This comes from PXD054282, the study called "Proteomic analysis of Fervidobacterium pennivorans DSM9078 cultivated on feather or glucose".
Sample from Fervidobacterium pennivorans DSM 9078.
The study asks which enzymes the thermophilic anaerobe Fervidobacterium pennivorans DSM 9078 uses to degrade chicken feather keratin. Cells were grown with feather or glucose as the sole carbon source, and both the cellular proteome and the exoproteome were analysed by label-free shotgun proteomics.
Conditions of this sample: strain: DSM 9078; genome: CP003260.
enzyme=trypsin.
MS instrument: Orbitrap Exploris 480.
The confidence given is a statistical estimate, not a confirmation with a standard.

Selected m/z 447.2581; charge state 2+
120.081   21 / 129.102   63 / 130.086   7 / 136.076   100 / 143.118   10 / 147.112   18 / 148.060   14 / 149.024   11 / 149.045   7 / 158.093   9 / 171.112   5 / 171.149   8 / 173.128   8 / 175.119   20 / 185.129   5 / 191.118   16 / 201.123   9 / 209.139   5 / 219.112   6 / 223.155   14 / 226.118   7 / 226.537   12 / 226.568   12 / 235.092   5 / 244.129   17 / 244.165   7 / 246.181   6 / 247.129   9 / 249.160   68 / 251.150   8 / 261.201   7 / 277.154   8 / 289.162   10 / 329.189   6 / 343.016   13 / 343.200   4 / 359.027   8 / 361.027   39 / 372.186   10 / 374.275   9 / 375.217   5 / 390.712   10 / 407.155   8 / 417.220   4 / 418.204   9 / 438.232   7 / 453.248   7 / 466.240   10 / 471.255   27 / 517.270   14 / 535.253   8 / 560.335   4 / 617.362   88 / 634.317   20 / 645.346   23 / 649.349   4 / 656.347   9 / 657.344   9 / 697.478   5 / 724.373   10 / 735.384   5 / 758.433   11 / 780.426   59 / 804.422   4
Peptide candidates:
  IYGADKVK	0.99
Mods: none
Chemical formula: C41H68N10O12
Mass error: -0.2 ppm
Bond coverage: 6 of 7
Protein: Threonine--tRNA ligase (thrS, H9UC13)
Protein positions: 87-94
Protein's organism: Fervidobacterium pennivorans
Precursor neutral mass: 892.502 Da
Order taken from the database: A4-D5
Peak annotations:
* 147.112 = y(1)
* 246.181 = y(2)
* 374.275 = y(3)
* 560.335 = y(5)
* 617.362 = y(6)
* 780.426 = y(7)
* 390.712 = y(7)^2
* 277.154 = b(2)
* 129.102 = y(1)-18
* 130.086 = y(1)-17
* 249.160 = a(2)
* 372.186 = internal GADK
* 407.155 = internal YGAD
* 136.076 = immonium Y